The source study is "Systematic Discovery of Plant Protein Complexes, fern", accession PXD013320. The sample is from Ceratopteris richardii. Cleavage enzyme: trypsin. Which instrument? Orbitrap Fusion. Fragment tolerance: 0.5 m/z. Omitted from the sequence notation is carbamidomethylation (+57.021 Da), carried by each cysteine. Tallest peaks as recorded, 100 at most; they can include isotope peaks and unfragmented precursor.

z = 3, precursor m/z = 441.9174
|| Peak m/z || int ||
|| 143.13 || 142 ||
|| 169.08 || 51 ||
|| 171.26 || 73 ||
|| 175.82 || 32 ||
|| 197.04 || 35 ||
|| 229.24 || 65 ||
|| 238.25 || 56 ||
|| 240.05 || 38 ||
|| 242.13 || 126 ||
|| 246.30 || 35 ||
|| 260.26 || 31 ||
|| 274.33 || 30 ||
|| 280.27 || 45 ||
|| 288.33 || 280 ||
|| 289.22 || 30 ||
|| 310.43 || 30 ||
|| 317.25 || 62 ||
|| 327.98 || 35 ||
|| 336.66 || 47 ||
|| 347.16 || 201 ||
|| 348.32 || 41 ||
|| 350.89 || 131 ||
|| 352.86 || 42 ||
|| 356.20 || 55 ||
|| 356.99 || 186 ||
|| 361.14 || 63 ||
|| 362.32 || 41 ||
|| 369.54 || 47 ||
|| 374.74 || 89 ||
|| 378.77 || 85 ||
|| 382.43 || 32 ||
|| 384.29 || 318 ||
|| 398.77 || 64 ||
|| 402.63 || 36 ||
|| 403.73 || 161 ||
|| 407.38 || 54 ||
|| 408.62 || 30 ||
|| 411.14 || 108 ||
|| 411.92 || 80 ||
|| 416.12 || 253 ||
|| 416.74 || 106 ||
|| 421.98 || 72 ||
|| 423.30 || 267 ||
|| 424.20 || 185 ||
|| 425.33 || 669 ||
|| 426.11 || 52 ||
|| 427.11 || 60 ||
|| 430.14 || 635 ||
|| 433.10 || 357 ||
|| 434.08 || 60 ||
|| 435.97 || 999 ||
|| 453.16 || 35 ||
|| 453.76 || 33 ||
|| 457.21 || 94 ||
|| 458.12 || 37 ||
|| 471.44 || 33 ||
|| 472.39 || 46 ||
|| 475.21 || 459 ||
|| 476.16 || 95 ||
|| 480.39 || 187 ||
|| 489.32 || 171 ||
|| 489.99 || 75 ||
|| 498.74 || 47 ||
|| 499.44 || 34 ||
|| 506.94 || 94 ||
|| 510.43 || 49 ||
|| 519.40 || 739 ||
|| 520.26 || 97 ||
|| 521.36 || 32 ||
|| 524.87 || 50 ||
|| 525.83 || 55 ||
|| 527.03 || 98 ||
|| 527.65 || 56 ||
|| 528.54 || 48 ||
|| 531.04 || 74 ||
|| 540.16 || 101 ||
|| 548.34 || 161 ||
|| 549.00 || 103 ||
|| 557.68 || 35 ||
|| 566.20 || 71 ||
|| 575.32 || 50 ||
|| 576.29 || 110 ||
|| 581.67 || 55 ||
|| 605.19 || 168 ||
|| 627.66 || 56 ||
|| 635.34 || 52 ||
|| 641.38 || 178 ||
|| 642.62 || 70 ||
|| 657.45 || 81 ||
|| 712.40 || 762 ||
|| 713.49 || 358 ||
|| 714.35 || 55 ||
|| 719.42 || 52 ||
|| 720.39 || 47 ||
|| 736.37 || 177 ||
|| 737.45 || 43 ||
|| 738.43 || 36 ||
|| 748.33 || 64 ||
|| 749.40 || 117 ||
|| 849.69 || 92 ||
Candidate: GVHILDLTQTAR (prob. 99%)
Error: -0.2 ppm; Neutral mass: 1322.730 Da
Ions assigned:
mz,ion
246.30,y2
347.16,y3
475.21,y4
576.29,y5
407.38,b4
635.34,b6
374.74,b7^2
425.33,b8^2
489.32,b9^2
540.16,b10^2
457.21,y4-18
480.39,b9-18^2
435.97,precursor-18^3
458.12,y4-18 13C
476.16,y4 13C